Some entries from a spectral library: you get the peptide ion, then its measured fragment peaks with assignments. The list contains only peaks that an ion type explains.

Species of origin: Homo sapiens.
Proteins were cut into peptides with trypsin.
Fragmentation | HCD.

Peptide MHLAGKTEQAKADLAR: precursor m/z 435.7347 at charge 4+
(101.071 15)[Q immonium] (102.055 19)[E immonium]
(104.053 34)[M immonium] (110.071 100)[H immonium]
(157.133 39)[internal LA-CO] (175.118 49)[y1]
(185.128 17)[internal LA] (186.122 27)[internal GK]
(223.154 25)[internal HL-CO] (241.111 16)[a2]
(246.155 17)[y2] (251.149 26)[internal HL]
(269.105 87)[b2] (337.200 7)[y6++]
(359.239 43)[y3] (382.189 20)[b3]
(402.973 23)[y15++++] (403.225 16)[y15++++ isotope]
(428.236 17)[y8-NH3++] (453.585 25)[y13+++]
(474.264 39)[y4] (491.277 17)[y14+++]
(492.261 18)[y9-H2O++] (501.273 17)[y9++]
(536.963 21)[y15+++] (545.301 62)[y5]
(551.796 28)[y10++] (644.354 24)[y12++]
(673.401 23)[y6] (679.869 15)[y13++]
(680.372 18)[y13++ isotope] (744.435 23)[y7]
(872.483 8)[y8]
ID confidence: firm, 99%